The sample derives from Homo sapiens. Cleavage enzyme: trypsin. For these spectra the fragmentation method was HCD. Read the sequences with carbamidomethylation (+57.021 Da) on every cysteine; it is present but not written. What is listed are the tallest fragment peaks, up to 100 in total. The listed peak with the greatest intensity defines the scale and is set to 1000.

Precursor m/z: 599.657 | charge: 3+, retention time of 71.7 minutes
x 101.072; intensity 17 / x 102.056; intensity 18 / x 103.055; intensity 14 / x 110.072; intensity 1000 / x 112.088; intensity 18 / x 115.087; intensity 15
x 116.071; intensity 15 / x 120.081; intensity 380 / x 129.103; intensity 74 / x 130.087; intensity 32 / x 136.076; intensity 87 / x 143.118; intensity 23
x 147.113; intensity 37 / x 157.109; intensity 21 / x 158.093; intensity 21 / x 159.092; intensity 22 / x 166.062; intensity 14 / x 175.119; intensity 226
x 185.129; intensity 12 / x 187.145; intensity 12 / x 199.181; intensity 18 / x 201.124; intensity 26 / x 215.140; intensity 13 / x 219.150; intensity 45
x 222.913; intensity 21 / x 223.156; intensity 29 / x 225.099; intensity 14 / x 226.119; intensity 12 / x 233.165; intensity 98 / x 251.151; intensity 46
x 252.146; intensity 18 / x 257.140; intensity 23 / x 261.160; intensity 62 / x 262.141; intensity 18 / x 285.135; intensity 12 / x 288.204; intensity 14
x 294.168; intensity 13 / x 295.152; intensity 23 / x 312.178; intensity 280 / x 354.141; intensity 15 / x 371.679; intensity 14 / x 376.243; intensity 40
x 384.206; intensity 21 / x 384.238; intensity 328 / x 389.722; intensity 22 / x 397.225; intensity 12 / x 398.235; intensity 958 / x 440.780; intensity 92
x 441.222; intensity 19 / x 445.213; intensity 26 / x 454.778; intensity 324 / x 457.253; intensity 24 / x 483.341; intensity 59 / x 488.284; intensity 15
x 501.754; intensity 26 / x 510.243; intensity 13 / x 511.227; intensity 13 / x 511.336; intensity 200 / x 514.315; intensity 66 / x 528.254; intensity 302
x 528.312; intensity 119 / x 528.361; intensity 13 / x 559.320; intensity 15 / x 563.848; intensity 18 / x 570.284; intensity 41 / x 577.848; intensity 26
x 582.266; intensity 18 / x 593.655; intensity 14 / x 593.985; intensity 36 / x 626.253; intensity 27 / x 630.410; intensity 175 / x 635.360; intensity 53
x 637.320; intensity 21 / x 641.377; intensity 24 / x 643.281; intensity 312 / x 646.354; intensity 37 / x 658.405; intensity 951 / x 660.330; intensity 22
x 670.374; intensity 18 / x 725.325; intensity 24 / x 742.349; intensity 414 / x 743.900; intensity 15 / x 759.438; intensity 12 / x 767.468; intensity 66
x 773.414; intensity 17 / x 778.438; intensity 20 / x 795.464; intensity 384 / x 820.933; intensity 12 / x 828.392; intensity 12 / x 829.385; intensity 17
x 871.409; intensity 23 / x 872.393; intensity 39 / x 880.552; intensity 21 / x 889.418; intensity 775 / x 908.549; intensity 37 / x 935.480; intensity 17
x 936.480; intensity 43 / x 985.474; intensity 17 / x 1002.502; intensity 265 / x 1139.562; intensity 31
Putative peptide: RLQLFHLFVDSEHR
Confidence in the match: secure
Close rivals: nothing close
Mods: none
Molecular formula: C82H125N25O21
Calculated mass: 1795.9482 Da
Explained intensity: 85%
Protein match: N-acetyltransferase 8 (NAT8, Q9UHE5)
Organism: Homo sapiens
Neutral mass: 1795.949 Da
Identified fragments:
175.119 y1 +R
312.178 y2 +H
441.222 y3 +E
528.254 y4 +S
643.281 y5 +D
742.349 y6 +V
371.679 y6 2+
889.418 y7 +F
445.213 y7 2+
1002.502 y8 +L
501.754 y8 2+
1139.562 y9 +H
570.284 y9 2+
820.933 y13 2+
511.336 b4
658.405 b5 +F
795.464 b6 +H
398.235 b6 2+
908.549 b7 +L
454.778 b7 2+
528.312 b8 2+ +F
577.848 b9 2+ +V
635.360 b10 2+ +D
157.109 y1-H2O
158.093 y1-NH3
294.168 y2-H2O
295.152 y2-NH3
510.243 y4-H2O
511.227 y4-NH3
626.253 y5-NH3
725.325 y6-NH3
871.409 y7-H2O
872.393 y7-NH3
985.474 y8-NH3
641.377 b5-NH3
778.438 b6-NH3
389.722 b6-NH3 2+
483.341 a4
630.410 a5
767.468 a6
880.552 a7
593.655 parent-H2O 3+
593.985 parent-NH3 3+
223.156 internal HL-CO
233.165 internal LF-CO
251.151 internal HL
257.140 internal FH-CO
261.160 internal LF
285.135 internal FH
354.141 internal SEH
101.072 immonium Q
102.056 immonium E
110.072 immonium H
112.088 immonium R-NH3
120.081 immonium F